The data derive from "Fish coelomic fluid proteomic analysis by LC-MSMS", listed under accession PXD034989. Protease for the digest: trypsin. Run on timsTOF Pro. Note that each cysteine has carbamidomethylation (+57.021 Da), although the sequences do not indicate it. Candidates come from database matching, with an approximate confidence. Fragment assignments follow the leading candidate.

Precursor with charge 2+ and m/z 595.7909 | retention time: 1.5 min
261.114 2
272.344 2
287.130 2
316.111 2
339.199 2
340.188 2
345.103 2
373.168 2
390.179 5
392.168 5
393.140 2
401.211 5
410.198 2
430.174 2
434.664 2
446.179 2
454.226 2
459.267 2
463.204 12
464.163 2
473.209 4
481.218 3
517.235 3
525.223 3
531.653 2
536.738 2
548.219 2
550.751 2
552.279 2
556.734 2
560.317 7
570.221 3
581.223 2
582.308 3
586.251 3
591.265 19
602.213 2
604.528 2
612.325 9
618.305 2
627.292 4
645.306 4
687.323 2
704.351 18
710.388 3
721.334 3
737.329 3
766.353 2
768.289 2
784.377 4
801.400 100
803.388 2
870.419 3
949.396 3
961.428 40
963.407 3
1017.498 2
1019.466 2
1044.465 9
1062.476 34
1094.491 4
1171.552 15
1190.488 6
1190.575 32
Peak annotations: 339.199 -> internal-PLQ; 390.179 -> b3; 392.168 -> y3; 446.179 -> y4-NH3; 463.204 -> y4; 481.218 -> y8++; 582.308 -> b5-H2O; 591.265 -> y5; 627.292 -> internal-PLQAGC; 687.323 -> y6-NH3; 704.351 -> y6; 784.377 -> y7-NH3; 801.400 -> y7; 961.428 -> y8; 1044.465 -> y9-H2O; 1062.476 -> y9; 1190.575 -> prec
Call: KTCPLQAGCR [99%]
Elemental formula: C47H83N17O15S2 | Monoisotopic mass: 1189.5696 Da | Precursor mass error: -2.0 ppm | Matched intensity: 67% | Cleavages seen: 7 of 9 | Neutral mass: 1189.567 Da